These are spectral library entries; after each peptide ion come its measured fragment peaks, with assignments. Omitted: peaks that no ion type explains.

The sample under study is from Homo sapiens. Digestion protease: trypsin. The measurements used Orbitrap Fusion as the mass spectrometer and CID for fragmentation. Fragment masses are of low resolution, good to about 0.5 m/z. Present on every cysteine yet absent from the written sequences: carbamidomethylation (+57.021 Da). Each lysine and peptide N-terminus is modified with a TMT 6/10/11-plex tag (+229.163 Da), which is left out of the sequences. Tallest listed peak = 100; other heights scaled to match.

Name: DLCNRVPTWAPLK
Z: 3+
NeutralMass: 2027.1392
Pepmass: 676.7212
peakList:
  - [376.34, 99.5, "y1"]
  - [444.80, 37.3, "b5^2+"]
  - [571.21, 36.5, "y8^2+"]
  - [586.47, 100.0, "y3"]
  - [657.48, 44.5, "y4"]
  - [706.29, 59.1, "y10^2+"]
  - [722.05, 94.2, "b10^2+"]
  - [786.31, 51.1, "y11^2+"]
  - [842.59, 62.0, "y12^2+"]
Reliability: 0.99

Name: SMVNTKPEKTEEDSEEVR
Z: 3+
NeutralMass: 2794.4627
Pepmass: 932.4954
peakList:
  - [274.21, 7.5, "y2"]
  - [403.18, 9.7, "y3"]
  - [547.23, 9.3, "b3 or y9^2+"]
  - [560.41, 15.1, "b6^2+"]
  - [619.25, 70.2, "y5"]
  - [620.19, 10.6, "y5 isotope"]
  - [673.49, 8.9, "b8^2+"]
  - [726.10, 21.5, "y10^2+"]
  - [734.24, 12.3, "y6"]
  - [838.89, 31.3, "y12^2+"]
  - [851.92, 15.4, "b9^2+"]
  - [863.19, 9.2, "y7"]
  - [874.59, 19.4, "b17^3+"]
  - [902.40, 9.5, "b10^2+"]
  - [1017.49, 11.8, "y13^2+"]
  - [1031.48, 18.8, "b12^2+"]
  - [1080.05, 17.9, "b13-H2O^2+"]
  - [1089.38, 82.6, "b13^2+"]
  - [1125.15, 14.6, "y15^2+"]
  - [1174.48, 16.7, "y16^2+"]
  - [1197.15, 29.0, "b15^2+"]
  - [1261.66, 100.0, "b16^2+"]
  - [1302.26, 6.8, "b17-H2O^2+"]
  - [1311.15, 41.6, "b17^2+"]
  - [1345.57, 8.4, "b8"]
  - [1450.61, 7.5, "y10"]
  - [1676.81, 22.3, "y12"]
  - [1677.87, 8.0, "y12 isotope"]
Reliability: 0.99